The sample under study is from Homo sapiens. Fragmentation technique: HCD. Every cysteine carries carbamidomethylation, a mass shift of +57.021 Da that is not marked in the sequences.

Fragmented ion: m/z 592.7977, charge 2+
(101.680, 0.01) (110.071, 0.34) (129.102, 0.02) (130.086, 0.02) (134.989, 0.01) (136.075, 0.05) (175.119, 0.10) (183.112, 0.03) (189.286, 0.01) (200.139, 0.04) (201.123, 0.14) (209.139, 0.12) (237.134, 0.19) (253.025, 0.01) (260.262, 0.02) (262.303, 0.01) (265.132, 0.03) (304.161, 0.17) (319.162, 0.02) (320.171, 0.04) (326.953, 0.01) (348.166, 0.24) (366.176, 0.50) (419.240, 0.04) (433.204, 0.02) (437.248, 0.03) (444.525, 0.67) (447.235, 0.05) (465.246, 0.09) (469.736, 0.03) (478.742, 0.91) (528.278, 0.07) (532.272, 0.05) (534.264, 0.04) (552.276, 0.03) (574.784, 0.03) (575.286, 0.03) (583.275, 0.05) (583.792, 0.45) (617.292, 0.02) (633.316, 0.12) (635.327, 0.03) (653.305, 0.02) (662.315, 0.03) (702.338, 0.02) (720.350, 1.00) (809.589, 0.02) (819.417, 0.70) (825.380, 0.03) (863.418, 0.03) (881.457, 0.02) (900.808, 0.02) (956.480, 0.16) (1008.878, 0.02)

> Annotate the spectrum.
175.119 -> y1 | 304.161 -> y2 | 433.204 -> y3 | 532.272 -> y4 | 633.316 -> y5 | 720.350 -> y6 | 819.417 -> y7 | 956.480 -> y8 | 478.742 -> y8²⁺ | 528.278 -> y9²⁺ | 366.176 -> b3 | 465.246 -> b4 | 552.276 -> b5 | 702.338 -> y6-H2O | 469.736 -> y8-H2O²⁺ | 348.166 -> b3-H2O | 447.235 -> b4-H2O | 534.264 -> b5-H2O | 863.418 -> b8-H2O | 201.123 -> a2 | 437.248 -> a4 | 583.792 -> parent-H2O²⁺ | 209.139 -> VH-CO internal | 237.134 -> VH internal | 110.071 -> immonium H

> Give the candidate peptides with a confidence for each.
EVHVSTVEER
Confidence in the match: very strong, 99%